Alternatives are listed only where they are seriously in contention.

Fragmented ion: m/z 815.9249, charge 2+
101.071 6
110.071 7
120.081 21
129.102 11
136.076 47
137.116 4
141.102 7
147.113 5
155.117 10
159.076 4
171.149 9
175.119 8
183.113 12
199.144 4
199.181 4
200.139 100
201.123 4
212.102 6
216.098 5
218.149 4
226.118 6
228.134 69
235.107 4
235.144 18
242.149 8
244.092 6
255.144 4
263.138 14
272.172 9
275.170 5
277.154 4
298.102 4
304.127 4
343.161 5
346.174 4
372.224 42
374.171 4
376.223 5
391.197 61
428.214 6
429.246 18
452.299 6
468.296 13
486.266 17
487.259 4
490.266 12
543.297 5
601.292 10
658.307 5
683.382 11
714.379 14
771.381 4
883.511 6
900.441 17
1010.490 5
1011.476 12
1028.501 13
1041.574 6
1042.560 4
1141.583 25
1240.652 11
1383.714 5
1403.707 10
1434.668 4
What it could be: {"NIYVLQE(+57.02)LDNPGAK": "70%", "none of these": "30%"}
Neutral mass: 1629.835 Da
Fragment annotation:
101.071,Imm-Q
129.102,y1-18
136.076,Imm-Y
147.113,y1
200.139,a2
201.123,y2-17
212.102,internal-NP
218.149,y2
226.118,internal-PGA
228.134,b2
235.144,internal-YV-28
242.149,internal-LQ
263.138,internal-YV
275.170,y3
277.154,internal-IY
343.161,internal-LDN
372.224,y4
374.171,b3-17
376.223,internal-IYV
391.197,b3
428.214,internal-LQE(+57.02)
486.266,y5
490.266,b4
601.292,y6
714.379,y7
900.441,y8
1010.490,y9-18
1011.476,y9-17
1028.501,y9
1141.583,y10
1240.652,y11
1403.707,y12

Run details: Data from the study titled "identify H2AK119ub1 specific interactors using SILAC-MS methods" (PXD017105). This sample is of Homo sapiens origin. Sample conditions: strain: HEK293T; material: nuclear extract pull-down; extract: mononucleosome pull-down, in-gel digest; bait: H2AK119ub1 mononucleosome and unmodified H2A mononucleosome mixed. For digestion, trypsin was used. MS instrument: Q Exactive | fragmentation: HCD.